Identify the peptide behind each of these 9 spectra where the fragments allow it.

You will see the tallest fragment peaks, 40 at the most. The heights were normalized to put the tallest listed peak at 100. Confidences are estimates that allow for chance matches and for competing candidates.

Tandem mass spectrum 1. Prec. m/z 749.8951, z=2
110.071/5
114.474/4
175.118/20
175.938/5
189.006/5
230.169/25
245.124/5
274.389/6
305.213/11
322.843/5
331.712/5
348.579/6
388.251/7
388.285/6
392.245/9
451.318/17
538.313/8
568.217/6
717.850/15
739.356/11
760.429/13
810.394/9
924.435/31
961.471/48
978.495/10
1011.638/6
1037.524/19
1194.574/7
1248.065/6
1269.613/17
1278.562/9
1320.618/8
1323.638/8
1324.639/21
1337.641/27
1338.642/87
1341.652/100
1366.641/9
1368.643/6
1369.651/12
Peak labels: no assignments
Call: no reliable match

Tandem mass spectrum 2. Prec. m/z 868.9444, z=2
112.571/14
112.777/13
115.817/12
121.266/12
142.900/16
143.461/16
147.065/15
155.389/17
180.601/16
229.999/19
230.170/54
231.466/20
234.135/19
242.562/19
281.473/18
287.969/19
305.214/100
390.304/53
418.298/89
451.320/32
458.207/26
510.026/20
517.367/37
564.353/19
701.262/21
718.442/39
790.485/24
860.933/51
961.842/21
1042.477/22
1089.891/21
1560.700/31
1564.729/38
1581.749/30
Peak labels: no assignments
Call: no confident match

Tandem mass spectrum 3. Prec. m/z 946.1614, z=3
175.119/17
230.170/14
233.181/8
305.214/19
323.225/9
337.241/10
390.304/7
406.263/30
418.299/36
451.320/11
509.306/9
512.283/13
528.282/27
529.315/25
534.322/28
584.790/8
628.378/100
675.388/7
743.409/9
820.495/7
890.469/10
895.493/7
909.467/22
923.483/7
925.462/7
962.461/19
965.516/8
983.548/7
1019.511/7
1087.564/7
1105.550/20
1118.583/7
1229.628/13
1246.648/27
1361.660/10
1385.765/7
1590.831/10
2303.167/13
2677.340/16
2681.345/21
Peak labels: no assignments
Call: not identified

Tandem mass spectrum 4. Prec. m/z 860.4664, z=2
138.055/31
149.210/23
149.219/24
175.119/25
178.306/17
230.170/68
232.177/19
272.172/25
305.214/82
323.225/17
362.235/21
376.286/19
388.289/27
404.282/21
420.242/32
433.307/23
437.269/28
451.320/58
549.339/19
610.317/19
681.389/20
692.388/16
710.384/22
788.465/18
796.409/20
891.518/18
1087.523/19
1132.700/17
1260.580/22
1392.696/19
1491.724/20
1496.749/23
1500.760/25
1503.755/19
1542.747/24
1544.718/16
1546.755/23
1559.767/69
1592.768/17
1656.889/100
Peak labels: no assignments
Call: none found

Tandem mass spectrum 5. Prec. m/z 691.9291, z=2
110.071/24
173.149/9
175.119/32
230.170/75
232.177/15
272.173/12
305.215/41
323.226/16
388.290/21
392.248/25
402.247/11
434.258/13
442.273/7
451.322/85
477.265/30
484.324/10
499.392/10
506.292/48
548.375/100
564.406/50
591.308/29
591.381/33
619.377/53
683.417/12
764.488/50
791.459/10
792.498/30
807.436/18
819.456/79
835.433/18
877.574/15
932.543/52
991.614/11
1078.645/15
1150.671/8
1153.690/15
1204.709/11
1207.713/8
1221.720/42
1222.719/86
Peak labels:
451.322 y1+ +K(+304.21)
564.406 y2+ +L
764.488 y4+ +AE
877.574 y5+ +I
991.614 y6+ +N
392.248 b1+ +(+304.21)-S
506.292 b2+ +N
619.377 b3+ +I
819.456 b5+ +AE
932.543 b6+ +L
591.381 a3+
791.459 a5+
683.417 prec-NH3++
305.215 cleaved tag
Call: (+304.21)-SNIAELK(+304.21) (35%); or (+304.21)-SNIAEIK(+304.21) (35%)
The sequence fits with Ile and with Leu.

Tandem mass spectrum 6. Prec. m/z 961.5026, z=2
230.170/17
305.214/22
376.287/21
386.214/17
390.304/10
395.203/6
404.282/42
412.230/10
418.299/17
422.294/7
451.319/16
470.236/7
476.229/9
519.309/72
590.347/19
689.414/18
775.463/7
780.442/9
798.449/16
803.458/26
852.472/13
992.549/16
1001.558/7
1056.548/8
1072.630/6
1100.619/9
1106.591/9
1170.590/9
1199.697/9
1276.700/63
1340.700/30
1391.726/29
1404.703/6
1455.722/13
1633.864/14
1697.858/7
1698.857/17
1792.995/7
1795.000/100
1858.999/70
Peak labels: no assignments
Call: unidentified

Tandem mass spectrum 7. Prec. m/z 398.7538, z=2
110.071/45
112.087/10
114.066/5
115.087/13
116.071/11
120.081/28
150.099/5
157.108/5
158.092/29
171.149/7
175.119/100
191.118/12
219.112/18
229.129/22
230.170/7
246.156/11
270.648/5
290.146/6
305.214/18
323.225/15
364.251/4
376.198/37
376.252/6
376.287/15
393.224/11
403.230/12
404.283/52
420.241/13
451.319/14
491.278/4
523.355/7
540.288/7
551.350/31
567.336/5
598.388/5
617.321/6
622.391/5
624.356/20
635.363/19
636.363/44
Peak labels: no assignments
Call: none found

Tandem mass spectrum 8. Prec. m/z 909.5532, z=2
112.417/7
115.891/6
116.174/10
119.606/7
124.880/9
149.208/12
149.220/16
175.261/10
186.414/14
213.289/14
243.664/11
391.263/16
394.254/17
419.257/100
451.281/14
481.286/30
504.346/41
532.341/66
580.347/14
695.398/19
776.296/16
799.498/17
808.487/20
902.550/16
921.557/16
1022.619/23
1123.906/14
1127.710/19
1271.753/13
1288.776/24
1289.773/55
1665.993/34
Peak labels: no assignments
Call: no reliable match

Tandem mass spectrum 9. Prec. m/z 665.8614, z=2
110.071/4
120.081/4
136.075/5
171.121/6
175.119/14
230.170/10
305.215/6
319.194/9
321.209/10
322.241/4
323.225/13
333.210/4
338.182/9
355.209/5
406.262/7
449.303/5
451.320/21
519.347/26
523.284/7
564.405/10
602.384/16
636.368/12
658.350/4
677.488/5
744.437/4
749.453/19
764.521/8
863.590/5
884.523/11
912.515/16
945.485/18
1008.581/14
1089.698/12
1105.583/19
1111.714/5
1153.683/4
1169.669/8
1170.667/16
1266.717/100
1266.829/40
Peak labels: no assignments
Call: no confident match

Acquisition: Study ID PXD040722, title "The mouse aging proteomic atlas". Taxonomy: Mus musculus. The protease here was trypsin. Mass spectrometer used: Orbitrap Fusion Lumos.